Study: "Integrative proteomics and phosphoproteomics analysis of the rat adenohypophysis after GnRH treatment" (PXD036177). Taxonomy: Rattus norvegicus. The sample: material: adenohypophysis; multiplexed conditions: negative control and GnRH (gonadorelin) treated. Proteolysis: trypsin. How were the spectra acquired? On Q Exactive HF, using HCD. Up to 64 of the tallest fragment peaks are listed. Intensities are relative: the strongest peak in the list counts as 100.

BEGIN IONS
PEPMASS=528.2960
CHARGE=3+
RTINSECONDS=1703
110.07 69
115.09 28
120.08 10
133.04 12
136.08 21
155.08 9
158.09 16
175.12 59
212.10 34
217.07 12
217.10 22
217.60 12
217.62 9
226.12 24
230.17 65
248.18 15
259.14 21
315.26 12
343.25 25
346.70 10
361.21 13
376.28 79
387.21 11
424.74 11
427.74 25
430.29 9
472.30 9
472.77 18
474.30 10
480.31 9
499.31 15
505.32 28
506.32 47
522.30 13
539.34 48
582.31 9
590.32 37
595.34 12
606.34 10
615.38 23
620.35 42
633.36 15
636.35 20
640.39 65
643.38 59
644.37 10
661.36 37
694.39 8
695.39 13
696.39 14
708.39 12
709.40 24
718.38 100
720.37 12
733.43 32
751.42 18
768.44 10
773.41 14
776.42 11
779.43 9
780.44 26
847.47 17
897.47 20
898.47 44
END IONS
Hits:
- (+229.16)-ISC(+57.02)AGPQTYK(+229.16) - 99%
Modifications: a TMT 6/10/11-plex tag on the N-terminus, carbamidomethylation on C3 and a TMT 6/10/11-plex tag on K10
Molecular formula: C64[13C]8H117N15[15N]2O20S
Theoretical neutral mass: 1581.8591 Da
Intensity explained: 38%
Backbone bonds with an ion: 9 of 9
Organism: Rattus norvegicus
Measured neutral mass: 1581.866 Da
Matched peaks:
- 376.28: y(1) +K(+229.16)
- 539.34: y(2) +Y
- 640.39: y(3) +T
- 768.44: y(4) +Q
- 343.25: b(1) +(+229.16)-I
- 430.29: b(2) +S
- 590.32: b(3) +C(+57.02)
- 661.36: b(4) +A
- 718.38: b(5) +G
- 751.42: y(4)-NH3
- 424.74: y(5)-NH3++
- 315.26: a(1)
- 633.36: a(4)
- 226.12: internal AGP
- 133.04: Imm-C(cam)
- 136.08: Imm-Y
- 230.17: intact tag